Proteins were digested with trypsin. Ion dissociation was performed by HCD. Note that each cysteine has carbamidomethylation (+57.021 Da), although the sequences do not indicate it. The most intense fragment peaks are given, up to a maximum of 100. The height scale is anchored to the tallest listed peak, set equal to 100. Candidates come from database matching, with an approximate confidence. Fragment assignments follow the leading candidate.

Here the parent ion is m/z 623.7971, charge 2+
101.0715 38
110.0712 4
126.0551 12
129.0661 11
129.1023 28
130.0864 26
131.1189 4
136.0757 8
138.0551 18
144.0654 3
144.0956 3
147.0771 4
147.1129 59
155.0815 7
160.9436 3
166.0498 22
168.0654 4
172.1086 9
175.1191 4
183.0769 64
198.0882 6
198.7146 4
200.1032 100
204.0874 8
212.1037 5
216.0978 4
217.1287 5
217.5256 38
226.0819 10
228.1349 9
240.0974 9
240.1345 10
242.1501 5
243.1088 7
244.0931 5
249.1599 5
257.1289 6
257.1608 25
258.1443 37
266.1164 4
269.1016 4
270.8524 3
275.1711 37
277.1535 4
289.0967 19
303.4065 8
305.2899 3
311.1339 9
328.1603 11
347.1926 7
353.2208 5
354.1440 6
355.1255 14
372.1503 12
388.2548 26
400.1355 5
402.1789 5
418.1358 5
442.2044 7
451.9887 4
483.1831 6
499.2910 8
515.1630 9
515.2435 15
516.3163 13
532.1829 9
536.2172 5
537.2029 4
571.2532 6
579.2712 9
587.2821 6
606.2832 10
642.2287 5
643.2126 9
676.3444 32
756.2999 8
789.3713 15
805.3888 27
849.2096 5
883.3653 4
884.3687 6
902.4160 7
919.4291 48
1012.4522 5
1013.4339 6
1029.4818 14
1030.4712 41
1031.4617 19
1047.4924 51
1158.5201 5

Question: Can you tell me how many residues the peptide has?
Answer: Number of residues: 10.

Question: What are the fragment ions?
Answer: 147.11 -> y1 +K; 275.17 -> y2 +Q; 388.25 -> y3 +I; 516.32 -> y4 +Q; 676.34 -> y5 +C; 805.39 -> y6 +E; 919.43 -> y7 +N; 1047.49 -> y8 +Q; 200.10 -> b2 +AQ; 328.16 -> b3 +Q; 442.20 -> b4 +N; 571.25 -> b5 +E; 129.10 -> y1-18; 130.09 -> y1-17; 257.16 -> y2-18; 258.14 -> y2-17; 499.29 -> y4-17; 1029.48 -> y8-18; 1030.47 -> y8-17; 515.24 -> y8-18(2+); 1158.52 -> y9-17; 579.27 -> y9-18(2+); 183.08 -> b2-17; 311.13 -> b3-17; 172.11 -> a2; 216.10 -> internal-NE-28; 226.08 -> internal-NE-18; 242.15 -> internal-QI; 243.11 -> internal-QN; 244.09 -> internal-NE; 289.10 -> internal-CQ; 354.14 -> internal-QNE-18; 372.15 -> internal-QNE; 402.18 -> internal-CQI; 418.14 -> internal-ECQ; 532.18 -> internal-QNEC; 101.07 -> Imm-Q

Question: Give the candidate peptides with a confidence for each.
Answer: AQQNECQIQK 99%

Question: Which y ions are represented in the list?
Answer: y1, y2, y3, y4, y5, y6, y7 and y8.